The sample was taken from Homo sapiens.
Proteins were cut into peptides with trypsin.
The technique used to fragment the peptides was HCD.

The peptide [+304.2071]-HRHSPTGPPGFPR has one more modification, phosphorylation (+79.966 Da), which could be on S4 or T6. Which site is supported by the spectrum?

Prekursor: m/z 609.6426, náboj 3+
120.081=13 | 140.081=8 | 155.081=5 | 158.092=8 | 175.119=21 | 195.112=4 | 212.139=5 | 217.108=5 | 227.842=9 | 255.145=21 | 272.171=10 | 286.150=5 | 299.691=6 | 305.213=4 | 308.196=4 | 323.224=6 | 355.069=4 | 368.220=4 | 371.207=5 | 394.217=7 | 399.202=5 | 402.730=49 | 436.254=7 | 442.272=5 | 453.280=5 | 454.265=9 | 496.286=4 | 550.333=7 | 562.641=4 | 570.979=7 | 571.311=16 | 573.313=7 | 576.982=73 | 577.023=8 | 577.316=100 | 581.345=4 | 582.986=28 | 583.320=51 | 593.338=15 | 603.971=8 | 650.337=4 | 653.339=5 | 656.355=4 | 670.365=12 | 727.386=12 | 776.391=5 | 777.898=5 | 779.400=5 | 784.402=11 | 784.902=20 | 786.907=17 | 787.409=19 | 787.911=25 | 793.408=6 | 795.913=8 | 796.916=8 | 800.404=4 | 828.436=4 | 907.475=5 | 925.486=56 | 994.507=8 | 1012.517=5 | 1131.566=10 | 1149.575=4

Assigned site S4: [+304.2071]-HRHS[+79.9663]PTGPPGFPR. Judged by y8 at 828.436 and y9 at 925.486, the fit is to S4 and not to T6.

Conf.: confident, 99%
Identified fragments: 577.316 is p-98^3+ 13C, 576.982 is p-98^3+, 925.486 is y9, 402.730 is b4-98^2+, 175.119 is y1, 255.145 is y2-17, 120.081 is Imm-F, 670.365 is y6, 727.386 is y7, 1131.566 is y11-98, 272.171 is y2, 158.092 is y1-17, 994.507 is y10-98, 603.971 is p-17^3+, 573.313 is y5, 299.691 is b2^2+, 155.081 is internal GP, 653.339 is y6-17, 399.202 is internal PPGF, 442.272 is b1, 907.475 is y9-18, 368.220 is b3^2+, 195.112 is internal PP, 581.345 is b2-17, 305.213 is intact tag, 828.436 is y8